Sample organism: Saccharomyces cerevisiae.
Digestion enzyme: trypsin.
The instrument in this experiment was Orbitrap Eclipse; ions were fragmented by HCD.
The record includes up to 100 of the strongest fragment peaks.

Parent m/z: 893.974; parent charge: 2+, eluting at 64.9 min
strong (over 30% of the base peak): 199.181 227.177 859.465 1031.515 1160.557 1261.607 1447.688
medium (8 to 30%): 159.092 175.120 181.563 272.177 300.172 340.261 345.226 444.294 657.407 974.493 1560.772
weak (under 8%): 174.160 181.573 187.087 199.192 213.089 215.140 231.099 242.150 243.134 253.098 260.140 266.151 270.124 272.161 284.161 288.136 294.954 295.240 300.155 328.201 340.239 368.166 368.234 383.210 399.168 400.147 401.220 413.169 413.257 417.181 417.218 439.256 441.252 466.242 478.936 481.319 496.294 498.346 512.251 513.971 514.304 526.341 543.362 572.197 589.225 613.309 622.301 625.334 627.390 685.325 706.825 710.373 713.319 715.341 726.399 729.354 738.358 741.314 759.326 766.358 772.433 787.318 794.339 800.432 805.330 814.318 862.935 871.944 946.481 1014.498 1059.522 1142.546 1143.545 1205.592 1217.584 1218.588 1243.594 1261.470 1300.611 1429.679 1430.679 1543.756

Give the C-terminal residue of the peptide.
R, arginine.

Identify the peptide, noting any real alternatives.
LILWTEGDSDNVVK(+42.01)R
Certainty: confident, 99%

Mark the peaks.
1261.607,y11
227.177,b2
1031.515,y9
1160.557,y10
199.181,a2
1447.688,y12
859.465,y7
657.407,y5
340.261,b3
159.092,W immonium
1560.772,y13
175.120,y1
300.172,int. LW
272.177,int. LW-CO
444.294,y3
974.493,y8
345.226,y2
526.341,b4
1243.594,y11-H2O
401.220,int. LWT
543.362,y4
1143.545,y10-H2O M+1
1142.546,y10-H2O
1430.679,y12-H2O M+1
498.346,a4
383.210,int. LWT-H2O
772.433,y6
288.136,int. WT
1429.679,y12-H2O
270.124,int. WT-H2O
627.390,b5
715.341,y12-H2O(2+)
231.099,int. TE
328.201,y2-NH3
399.168,int. WTE-H2O
514.304,int. ILWT
413.257,int. ILW
1014.498,y9-NH3
417.181,int. WTE
1543.756,y13-NH3
260.140,int. WT-CO
622.301,y11-H2O(2+)
213.089,int. TE-H2O

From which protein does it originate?
Nucleolar pre-ribosomal-associated protein 1 (URB1, P34241), residues 1747 to 1761.

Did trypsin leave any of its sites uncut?
The peptide contains none.

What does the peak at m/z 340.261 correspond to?
The signal at m/z 340.261 corresponds to b3, namely the first 3 residues (LIL), charge 1+.

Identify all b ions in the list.
b2, b3, b4 and b5.